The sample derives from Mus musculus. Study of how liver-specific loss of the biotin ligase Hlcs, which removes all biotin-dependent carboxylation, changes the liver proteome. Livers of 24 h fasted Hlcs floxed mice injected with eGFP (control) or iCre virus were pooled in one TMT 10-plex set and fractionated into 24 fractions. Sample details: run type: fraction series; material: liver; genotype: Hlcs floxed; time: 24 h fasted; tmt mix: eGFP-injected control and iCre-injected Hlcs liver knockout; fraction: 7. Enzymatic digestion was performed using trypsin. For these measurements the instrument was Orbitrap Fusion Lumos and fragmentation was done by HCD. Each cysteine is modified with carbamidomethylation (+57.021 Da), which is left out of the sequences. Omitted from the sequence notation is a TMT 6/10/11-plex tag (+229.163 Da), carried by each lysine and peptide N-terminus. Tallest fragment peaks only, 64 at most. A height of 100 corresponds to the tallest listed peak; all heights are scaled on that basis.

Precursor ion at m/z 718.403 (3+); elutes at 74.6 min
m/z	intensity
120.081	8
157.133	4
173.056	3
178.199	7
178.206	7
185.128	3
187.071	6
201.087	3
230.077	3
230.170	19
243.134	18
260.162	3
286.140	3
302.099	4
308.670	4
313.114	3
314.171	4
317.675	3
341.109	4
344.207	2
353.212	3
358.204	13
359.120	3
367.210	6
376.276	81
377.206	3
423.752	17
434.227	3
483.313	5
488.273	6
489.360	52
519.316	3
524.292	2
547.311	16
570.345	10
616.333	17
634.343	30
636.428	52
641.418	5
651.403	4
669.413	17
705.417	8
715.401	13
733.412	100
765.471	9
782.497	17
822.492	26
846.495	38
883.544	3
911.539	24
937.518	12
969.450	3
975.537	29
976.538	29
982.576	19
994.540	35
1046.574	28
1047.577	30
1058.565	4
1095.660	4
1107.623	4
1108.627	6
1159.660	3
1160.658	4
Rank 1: M(+15.99)GISVLEALGDGEFIK 99%
PTMs: oxidation on M1
Explained intensity: 89%
Backbone bonds with an ion: 15 of 15
Source protein: Phosphoenolpyruvate carboxykinase, cytosolic [GTP] (Pck1, Q9Z2V4)
Residues: 176-191
Order not fixed by the main ion series: none
Explained peaks:
- immonium F, 120.08
- internal AL-CO, 157.13
- internal GD, 173.06
- internal AL, 185.13
- internal GE, 187.07
- internal EA, 201.09
- internal GDG, 230.08
- tag ion, 230.17
- internal LE, 243.13
- internal LGD, 286.14
- internal DGE, 302.10
- internal LEA, 314.17
- internal GDGE, 359.12
- y1, 376.28
- b1, 377.21
- b2, 434.23
- b3-CH4SO, 483.31
- y2, 489.36
- a3, 519.32
- b3, 547.31
- b4-CH4SO, 570.35
- b4-H2O, 616.33
- b4, 634.34
- y3, 636.43
- b5-CH4SO, 669.41
- a5, 705.42
- b5-H2O, 715.40
- b5, 733.41
- y4, 765.47
- b6-CH4SO, 782.50
- y5, 822.49
- b6, 846.50
- b7-CH4SO, 911.54
- y6, 937.52
- b7, 975.54
- y7-H2O, 976.54
- b8-CH4SO, 982.58
- y7, 994.54
- b8, 1046.57
- b8 M+1, 1047.58
- b9-CH4SO, 1095.66
- y8, 1107.62
- y8 M+1, 1108.63
- b9, 1159.66
- y9-H2O, 1160.66